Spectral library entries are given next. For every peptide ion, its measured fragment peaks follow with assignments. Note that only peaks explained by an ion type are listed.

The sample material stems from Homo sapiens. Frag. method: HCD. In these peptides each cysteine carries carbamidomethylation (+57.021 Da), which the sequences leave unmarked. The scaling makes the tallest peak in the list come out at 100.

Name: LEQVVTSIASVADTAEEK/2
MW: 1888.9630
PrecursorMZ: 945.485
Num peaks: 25
147.112 13 y1
183.112 12 VT-H2O internal
200.139 15 QV-CO internal
201.123 12 VT internal
215.139 41 a2
228.133 36 QV internal
243.133 64 b2
258.108 15 EQ internal
258.143 10 y2-H2O
276.155 12 y2
339.166 11 EQV-H2O internal
357.174 16 EQV internal
371.191 100 b3
470.262 59 b4
476.236 15 y4
577.281 46 y5
692.307 33 y6
763.345 56 y7
862.417 17 y8
949.442 14 y9
1020.482 69 y10
1133.565 16 y11
1220.600 45 y12
1321.646 73 y13
1420.725 53 y14
Match probability: 0.99

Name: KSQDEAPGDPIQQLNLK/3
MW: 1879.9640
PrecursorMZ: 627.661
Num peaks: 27
130.086 15 y1-NH3
147.113 24 y1
155.081 27 PG internal
183.149 58 PI-CO internal
211.143 18 PI internal
228.134 17 LN internal
244.165 41 y4 2+
257.124 10 QQ internal
260.196 15 y2
270.108 100 PGD internal
339.202 14 PIQ internal
370.208 10 IQQ internal
374.239 27 y3
459.219 19 b4
477.292 23 y8 2+
487.323 24 y4
588.261 15 b5
598.357 11 y5-NH3
615.383 24 y5
641.286 18 b6-H2O
659.298 72 b6
726.415 44 y6-NH3
743.439 64 y6
856.525 18 y7
910.387 10 b9-H2O
928.398 84 b9
953.576 29 y8
Match probability: 0.99